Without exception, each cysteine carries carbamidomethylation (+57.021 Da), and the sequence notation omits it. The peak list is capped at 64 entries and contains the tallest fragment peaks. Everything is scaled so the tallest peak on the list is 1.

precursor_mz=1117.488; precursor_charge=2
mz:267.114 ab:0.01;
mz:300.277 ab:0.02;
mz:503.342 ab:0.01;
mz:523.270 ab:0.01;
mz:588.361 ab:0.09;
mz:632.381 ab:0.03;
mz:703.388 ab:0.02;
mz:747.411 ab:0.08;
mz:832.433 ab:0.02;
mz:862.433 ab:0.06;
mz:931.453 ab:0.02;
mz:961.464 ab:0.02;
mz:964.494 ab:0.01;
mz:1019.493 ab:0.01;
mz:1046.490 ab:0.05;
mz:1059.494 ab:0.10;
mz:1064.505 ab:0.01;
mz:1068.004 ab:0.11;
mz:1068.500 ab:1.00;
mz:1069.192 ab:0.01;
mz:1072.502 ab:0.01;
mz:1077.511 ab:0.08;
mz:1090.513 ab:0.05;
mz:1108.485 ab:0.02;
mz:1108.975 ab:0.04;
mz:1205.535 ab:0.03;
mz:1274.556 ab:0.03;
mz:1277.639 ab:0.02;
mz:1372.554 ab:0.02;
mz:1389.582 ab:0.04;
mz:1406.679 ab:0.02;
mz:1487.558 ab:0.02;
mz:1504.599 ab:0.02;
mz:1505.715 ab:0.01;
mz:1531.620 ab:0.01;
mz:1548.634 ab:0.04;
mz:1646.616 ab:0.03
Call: R[Label:13C(6)]NLLEDDS[Phospho]DEEEDFFLR[Label:13C(6)] (prob. 0.99)
Calculated mass: 2232.9615 Da | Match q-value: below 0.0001 | Residues whose order the peaks leave open: R1-L4, F14-R17
Peak annotations: 588.361 y4 | 703.388 y5 | 832.433 y6 | 961.464 y7 | 1090.513 y8 | 1205.535 y9 | 1372.554 y10 | 1487.558 y11 | 503.342 b4 | 632.381 b5 | 747.411 b6 | 862.433 b7 | 1646.616 b13 | 1072.502 y8-H2O | 1274.556 y10-H3PO4 | 1389.582 y11-H3PO4 | 1504.599 y12-H3PO4 | 931.453 b8-H3PO4 | 1046.490 b9-H3PO4 | 1548.634 b13-H3PO4 | 1068.500 precursor-H3PO4++ | 1108.485 precursor-H2O++ | 1108.975 precursor-NH3++

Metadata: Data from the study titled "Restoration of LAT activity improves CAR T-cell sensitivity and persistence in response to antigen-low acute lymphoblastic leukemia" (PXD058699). Sample origin: Homo sapiens. Conditions of this sample: strain: Jurkat (CD22BBz CAR clone) co-incubated with NALM6; material: cells; time: 15 min co-incubation; extract: phosphopeptides (TiO2 and Fe-NTA enrichment); fraction: high pH fraction 5. Proteins were proteolysed with trypsin. The measurements used Q Exactive HF-X as the mass spectrometer and HCD for fragmentation.